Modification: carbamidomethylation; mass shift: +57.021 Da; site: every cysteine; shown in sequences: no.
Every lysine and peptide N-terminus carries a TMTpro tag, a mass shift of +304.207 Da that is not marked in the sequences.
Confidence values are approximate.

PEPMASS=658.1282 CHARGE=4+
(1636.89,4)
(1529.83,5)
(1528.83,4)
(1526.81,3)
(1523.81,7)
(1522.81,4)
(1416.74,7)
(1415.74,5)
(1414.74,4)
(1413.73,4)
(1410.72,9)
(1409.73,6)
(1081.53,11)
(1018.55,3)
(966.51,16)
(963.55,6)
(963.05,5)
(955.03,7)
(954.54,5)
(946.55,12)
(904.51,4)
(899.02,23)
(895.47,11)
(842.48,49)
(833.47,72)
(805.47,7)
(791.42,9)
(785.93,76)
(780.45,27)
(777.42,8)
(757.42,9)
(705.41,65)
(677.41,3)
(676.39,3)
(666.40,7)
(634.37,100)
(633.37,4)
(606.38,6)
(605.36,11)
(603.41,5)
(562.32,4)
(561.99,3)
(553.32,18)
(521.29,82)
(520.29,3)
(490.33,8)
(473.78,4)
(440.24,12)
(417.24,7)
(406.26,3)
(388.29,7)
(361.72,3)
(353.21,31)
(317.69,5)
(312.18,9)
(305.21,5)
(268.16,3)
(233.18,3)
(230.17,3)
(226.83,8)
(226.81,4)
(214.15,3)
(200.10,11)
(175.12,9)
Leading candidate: TDIAQLLGKDADNLLQHR
Confidence in the match: 0.99
Chemical formula: C102[13C]14H195N29[15N]4O35; Backbone bonds with an ion: 17 of 17; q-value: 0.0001; Neutral mass: 2628.484 Da
Fragment ions:
y1	175.12
internal AQ	200.10
whole tag	305.21
y2	312.18
b1	406.26
y3	440.24
internal GK	490.33
b2	521.29
y4	553.32
y12^3	561.99
y12^3 13C	562.32
internal LGK	603.41
internal GKD	605.36
a3	606.38
b3	634.37
y5	666.40
internal GKDA	676.39
a4	677.41
b4	705.41
y10^2	757.42
y11-17^2	777.42
y6	780.45
y11^2	785.93
a5	805.47
b5	833.47
y12^2	842.48
y7	895.47
y13^2	899.02
b6	946.55
y14-17^2	954.54
y14-17^2 13C	955.03
y14^2	963.05
y14^2 13C	963.55
y8	966.51
y9	1081.53

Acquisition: Proteins were cut into peptides with trypsin. Measurements were performed with Orbitrap Fusion Lumos as the instrument.